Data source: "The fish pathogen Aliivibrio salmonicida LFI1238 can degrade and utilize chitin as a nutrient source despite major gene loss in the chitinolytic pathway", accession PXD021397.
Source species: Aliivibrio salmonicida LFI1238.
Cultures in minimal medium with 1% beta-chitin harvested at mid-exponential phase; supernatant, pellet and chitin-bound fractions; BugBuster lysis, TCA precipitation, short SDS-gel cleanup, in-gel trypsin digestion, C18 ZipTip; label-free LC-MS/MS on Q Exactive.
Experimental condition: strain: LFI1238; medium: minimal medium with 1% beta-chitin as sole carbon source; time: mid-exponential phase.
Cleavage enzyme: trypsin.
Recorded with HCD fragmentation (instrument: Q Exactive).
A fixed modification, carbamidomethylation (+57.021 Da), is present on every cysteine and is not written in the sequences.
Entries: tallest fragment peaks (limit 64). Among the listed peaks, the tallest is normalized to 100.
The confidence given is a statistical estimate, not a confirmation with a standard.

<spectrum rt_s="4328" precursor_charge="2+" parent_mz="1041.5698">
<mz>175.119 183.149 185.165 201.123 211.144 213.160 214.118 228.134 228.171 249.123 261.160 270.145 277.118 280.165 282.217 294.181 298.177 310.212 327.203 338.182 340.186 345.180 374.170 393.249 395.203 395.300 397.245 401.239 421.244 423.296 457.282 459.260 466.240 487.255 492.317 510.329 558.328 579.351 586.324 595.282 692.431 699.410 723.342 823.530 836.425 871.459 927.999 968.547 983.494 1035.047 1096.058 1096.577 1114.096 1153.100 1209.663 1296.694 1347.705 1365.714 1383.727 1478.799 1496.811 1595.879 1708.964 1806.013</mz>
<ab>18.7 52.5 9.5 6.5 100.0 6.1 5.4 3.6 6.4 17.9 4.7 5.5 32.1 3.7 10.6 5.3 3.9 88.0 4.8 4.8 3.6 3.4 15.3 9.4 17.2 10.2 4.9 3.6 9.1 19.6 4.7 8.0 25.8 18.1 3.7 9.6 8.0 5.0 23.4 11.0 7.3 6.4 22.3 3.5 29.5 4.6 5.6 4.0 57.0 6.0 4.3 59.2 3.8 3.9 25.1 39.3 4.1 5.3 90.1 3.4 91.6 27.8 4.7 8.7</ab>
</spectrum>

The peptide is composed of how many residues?
Length: 18 residues.

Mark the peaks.
175.119 y1 +R, 338.182 y2 +Y, 395.203 y3 +G, 466.240 y4 +A, 595.282 y5 +E, 723.342 y6 +Q, 836.425 y7 +L, 983.494 y8 +F, 1096.577 y9 +L, 1209.663 y10 +L, 1296.694 y11 +S, 1383.727 y12 +S, 1496.811 y13 +I, 1595.879 y14 +V, 1708.964 y15 +L, 1806.013 y16 +P, 277.118 b2 +FE, 374.170 b3 +P, 487.255 b4 +L, 586.324 b5 +V, 699.410 b6 +I, 1365.714 y12-H2O, 1478.799 y13-H2O, 968.547 b9-H2O, 249.123 a2, 459.260 a4, 558.328 a5, 183.149 internal PL-CO, 185.165 internal LV-CO, 201.123 internal IS, 211.144 internal PL, 213.160 internal LV, 261.160 internal LF, 310.212 internal PLV, 340.186 internal EPL, 401.239 internal ISSL, 423.296 internal PLVI, 510.329 internal PLVIS

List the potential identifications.
FEPLVISSLLFLQEAGYR
Match confidence: 99%
Could also be: nothing close

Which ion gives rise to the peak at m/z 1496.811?
m/z 1496.811 is due to y13, that is, the last 13 residues (ISSLLFLQEAGYR), charge 1+.

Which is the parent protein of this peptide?
Histidine biosynthesis bifunctional protein HisB (hisB, B6EJ90), residues 34 to 51.